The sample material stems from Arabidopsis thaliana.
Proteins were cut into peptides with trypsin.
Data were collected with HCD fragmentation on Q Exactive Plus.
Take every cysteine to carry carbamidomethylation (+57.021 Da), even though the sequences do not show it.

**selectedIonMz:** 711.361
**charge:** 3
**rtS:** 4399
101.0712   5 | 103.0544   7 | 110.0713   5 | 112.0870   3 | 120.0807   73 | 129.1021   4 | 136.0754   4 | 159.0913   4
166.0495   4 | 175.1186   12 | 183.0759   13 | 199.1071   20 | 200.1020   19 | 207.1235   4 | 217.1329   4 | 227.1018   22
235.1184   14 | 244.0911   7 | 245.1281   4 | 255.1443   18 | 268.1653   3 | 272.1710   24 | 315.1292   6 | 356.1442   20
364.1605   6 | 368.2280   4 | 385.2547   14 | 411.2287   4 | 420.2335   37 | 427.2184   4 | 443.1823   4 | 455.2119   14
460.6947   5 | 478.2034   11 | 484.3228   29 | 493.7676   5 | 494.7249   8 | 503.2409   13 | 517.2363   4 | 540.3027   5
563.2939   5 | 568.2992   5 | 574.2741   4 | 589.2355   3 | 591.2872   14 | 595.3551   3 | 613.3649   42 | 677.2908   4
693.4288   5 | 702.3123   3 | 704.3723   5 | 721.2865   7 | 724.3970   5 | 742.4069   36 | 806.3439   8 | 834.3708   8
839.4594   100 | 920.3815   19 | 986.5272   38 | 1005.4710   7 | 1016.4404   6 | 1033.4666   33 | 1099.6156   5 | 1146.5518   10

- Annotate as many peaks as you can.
  839.4594: y7; 120.0807: imm(F); 613.3649: y5; 986.5272: y8; 420.2335: y7^2+; 742.4069: y6; 1033.4666: b9; 484.3228: y4; 272.1710: y2; 227.1018: internal PE; 199.1071: internal PE-28; 356.1442: internal PEE; 920.3815: b8; 200.1020: b2; 255.1443: y2-17; 591.2872: internal PHENL; 455.2119: internal PEEV; 385.2547: y3; 235.1184: internal PH; 183.0759: b2-17; 175.1186: y1; 478.2034: internal DQPH; 1146.5518: b10; 806.3439: b7; 244.0911: internal QD; 1005.4710: a9; 364.1605: internal PHE; 315.1292: b3; 1016.4404: b9-17; 704.3723: internal PHENLI; 1099.6156: y9; 110.0713: imm(H); 568.2992: internal PEEVL; 460.6947: b8^2+; 724.3970: y6-18; 493.7676: y8^2+; 101.0712: imm(Q); 368.2280: y3-17; 217.1329: internal FP-28; 443.1823: b4; 207.1235: internal PH-28; 245.1281: internal FP; 517.2363: b9^2+; 411.2287: y7-18^2+; 112.0870: imm(R-17); 595.3551: y5-18

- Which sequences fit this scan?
  AQDQPHENLIFPEEVLPR (99%)

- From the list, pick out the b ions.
  b2, b3, b4, b7, b8, b9 and b10.

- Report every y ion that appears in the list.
  y1, y2, y3, y4, y5, y6, y7, y8 and y9.